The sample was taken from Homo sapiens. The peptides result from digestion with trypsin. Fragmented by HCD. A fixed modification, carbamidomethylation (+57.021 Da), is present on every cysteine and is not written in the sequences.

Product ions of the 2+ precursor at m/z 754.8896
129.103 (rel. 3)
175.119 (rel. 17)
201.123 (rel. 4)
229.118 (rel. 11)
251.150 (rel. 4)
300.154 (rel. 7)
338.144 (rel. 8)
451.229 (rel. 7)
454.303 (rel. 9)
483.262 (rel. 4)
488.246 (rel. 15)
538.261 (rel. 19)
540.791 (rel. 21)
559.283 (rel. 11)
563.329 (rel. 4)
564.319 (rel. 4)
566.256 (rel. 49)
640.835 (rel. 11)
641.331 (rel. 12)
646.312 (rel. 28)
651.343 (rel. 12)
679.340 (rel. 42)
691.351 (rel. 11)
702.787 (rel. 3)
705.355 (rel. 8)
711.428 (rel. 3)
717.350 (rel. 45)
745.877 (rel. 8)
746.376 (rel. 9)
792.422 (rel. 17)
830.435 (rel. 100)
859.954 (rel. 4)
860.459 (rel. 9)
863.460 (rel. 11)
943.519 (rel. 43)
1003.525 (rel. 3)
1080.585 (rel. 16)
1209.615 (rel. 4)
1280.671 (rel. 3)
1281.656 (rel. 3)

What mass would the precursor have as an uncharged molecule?
Computed: 1507.765 Da. Method: (m/z − 1.00728) × 2.

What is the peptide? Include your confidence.
* VEAQ(deam)HILASAPTDR, very strong, 99%

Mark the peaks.
175.119 (y1) | 201.123 (a2) | 229.118 (b2) | 251.150 (internal-HI) | 300.154 (b3) | 338.144 (internal-AQ(deam)H) | 451.229 (internal-AQ(deam)HI) | 488.246 (y4) | 538.261 (a5) | 540.791 (y10^2) | 559.283 (y5) | 566.256 (b5) | 640.835 (y12^2) | 646.312 (y6) | 651.343 (a6) | 679.340 (b6) | 705.355 (y13^2) | 717.350 (y7) | 745.877 (prec-18^2) | 746.376 (prec-17^2) | 792.422 (b7) | 830.435 (y8) | 863.460 (b8) | 943.519 (y9) | 1003.525 (b10-18) | 1080.585 (y10) | 1209.615 (y11) | 1280.671 (y12)

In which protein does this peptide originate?
Pyrroline-5-carboxylate reductase 3 (PYCR3, Q53H96), residues 33 to 46.

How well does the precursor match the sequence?
The computed m/z is 754.8888; the error is therefore +1.0 ppm.

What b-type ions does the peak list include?
b2, b3, b5, b6, b7 and b8.

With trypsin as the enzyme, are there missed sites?
No missed cleavages.